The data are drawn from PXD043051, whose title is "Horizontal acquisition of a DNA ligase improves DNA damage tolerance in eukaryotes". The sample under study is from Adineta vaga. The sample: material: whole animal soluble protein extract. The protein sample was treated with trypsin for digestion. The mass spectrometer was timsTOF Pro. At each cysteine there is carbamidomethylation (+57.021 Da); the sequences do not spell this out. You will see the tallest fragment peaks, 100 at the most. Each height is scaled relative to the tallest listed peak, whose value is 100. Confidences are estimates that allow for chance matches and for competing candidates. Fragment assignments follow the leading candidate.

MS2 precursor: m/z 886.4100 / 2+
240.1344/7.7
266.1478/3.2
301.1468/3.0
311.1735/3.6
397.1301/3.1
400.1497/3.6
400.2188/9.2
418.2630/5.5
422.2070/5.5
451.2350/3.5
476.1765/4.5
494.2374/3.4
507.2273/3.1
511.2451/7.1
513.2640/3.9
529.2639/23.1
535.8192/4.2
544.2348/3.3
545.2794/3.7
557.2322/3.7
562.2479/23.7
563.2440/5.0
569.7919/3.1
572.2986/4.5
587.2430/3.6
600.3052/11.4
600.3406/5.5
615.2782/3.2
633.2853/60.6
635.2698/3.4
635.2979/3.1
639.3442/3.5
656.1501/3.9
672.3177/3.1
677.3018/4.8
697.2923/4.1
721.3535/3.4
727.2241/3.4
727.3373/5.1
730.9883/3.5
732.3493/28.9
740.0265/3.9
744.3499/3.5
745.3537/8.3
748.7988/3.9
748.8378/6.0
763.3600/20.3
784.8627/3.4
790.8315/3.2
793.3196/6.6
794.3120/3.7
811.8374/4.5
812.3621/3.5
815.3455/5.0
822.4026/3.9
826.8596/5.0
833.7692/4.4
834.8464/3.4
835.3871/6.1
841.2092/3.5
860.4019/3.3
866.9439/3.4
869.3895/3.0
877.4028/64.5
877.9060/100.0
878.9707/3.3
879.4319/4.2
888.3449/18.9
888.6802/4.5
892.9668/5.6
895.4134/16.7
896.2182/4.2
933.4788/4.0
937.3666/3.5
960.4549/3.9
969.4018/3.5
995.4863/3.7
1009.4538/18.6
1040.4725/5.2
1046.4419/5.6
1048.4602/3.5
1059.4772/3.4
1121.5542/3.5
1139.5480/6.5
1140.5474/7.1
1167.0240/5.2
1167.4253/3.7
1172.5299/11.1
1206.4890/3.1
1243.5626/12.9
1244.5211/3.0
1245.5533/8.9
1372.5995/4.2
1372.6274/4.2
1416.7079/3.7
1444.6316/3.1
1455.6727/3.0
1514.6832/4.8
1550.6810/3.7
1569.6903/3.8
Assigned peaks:
y6: 562.2479
y7: 633.2853
y8: 732.3493
y9: 895.4134
y10: 1009.4538
y11: 1172.5299
y12: 1243.5626
y13: 1372.5995
y15: 1514.6832
b4: 400.2188
b5: 529.2639
b6: 600.3052
b7: 763.3600
b8: 877.4028
b9: 1040.4725
b10: 1139.5480
b14++: 727.3373
y3-H2O: 301.1468
y6-H2O: 544.2348
y7-H2O: 615.2782
y15-H2O++: 748.8378
b2-H2O: 240.1344
b3-H2O: 311.1735
b5-H2O: 511.2451
b7-H2O: 745.3537
b15-H2O: 1550.6810
prec-NH3++: 877.9060
b10 M+1: 1140.5474
Rank 1: EKAAEAYNYVAGGEDGK, probability 0.99
Modified residues: none | Formula: C76H114N20O29 | Theoretical neutral mass: 1770.8061 Da | Error: -0.3 ppm | Bonds covered: 10 of 16 | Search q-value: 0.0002 | Precursor neutral mass: 1770.805 Da